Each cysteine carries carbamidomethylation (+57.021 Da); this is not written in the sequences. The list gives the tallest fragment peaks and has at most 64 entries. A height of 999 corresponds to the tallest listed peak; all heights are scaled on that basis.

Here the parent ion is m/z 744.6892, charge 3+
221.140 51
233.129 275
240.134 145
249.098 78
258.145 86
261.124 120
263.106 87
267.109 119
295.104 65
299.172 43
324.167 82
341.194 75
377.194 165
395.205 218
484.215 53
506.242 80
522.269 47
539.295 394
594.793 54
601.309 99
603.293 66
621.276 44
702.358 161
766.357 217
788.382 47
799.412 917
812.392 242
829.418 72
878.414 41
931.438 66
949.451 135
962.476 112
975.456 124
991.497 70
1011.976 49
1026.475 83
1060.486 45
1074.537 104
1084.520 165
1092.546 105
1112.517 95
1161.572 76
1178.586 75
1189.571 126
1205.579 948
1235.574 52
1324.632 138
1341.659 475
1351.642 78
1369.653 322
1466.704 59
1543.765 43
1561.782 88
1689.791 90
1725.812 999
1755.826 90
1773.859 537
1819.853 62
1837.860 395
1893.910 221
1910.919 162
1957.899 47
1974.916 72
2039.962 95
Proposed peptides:
1) KEHPDRDLTNYPYPSRPM(ox) (0.98)
Modified residues: oxidation on M18
Precursor mass error: +1.3 ppm
Share of listed intensity explained: 55%
Backbone bonds with an ion: 11 of 17
Protein's organism: Caenorhabditis elegans
Peptide ends: one end was not made by the enzyme
Explained peaks:
221.140 51 unassigned
233.129 275 unassigned
240.134 145 b2-H2O
249.098 78 unassigned
258.145 86 b2
261.124 120 unassigned
263.106 87 y2
267.109 119 unassigned
295.104 65 unassigned
299.172 43 unassigned
324.167 82 unassigned
341.194 75 int(PSR)
377.194 165 b3-H2O
395.205 218 b3
484.215 53 int(PDRD)
506.242 80 y4
522.269 47 unassigned
539.295 394 y5-CH4SO
594.793 54 b10-H2O++
601.309 99 int(PYPSR)
603.293 66 y5
621.276 44 unassigned
702.358 161 y6-CH4SO
766.357 217 y6
788.382 47 unassigned
799.412 917 y7-CH4SO
812.392 242 unassigned
829.418 72 unassigned
878.414 41 b7
931.438 66 unassigned
949.451 135 unassigned
962.476 112 y8-CH4SO
975.456 124 unassigned
991.497 70 b8
1011.976 49 unassigned
1026.475 83 y8
1060.486 45 unassigned
1074.537 104 b9-H2O
1084.520 165 unassigned
1092.546 105 b9
1112.517 95 unassigned
1161.572 76 unassigned
1178.586 75 unassigned
1189.571 126 b10-NH3
1205.579 948 unassigned
1235.574 52 unassigned
1324.632 138 unassigned
1341.659 475 a11
1351.642 78 b11-H2O
1369.653 322 b11
1466.704 59 b12
1543.765 43 unassigned
1561.782 88 y13-CH4SO
1689.791 90 unassigned
1725.812 999 unassigned
1755.826 90 unassigned
1773.859 537 y15-CH4SO
1819.853 62 y15-H2O
1837.860 395 y15
1893.910 221 unassigned
1910.919 162 y16-CH4SO
1957.899 47 y16-NH3
1974.916 72 y16
2039.962 95 y17-CH4SO

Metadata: Sample from Caenorhabditis elegans. Sample conditions: strain: syp-4::ha(ie29); gfp::cosa-1(meIs8); genotype: HA-tagged SYP-4, GFP-tagged COSA-1; material: meiotic nuclei from germline; time: young adult (48 hours after L1); medium: peptone-enriched nematode growth medium with E. coli OP50; treatment: bait: anti-HA antibody (SYP-4::HA); extract: anti-HA immunoprecipitation, in-gel digestion. The peptides result from digestion with chymotrypsin.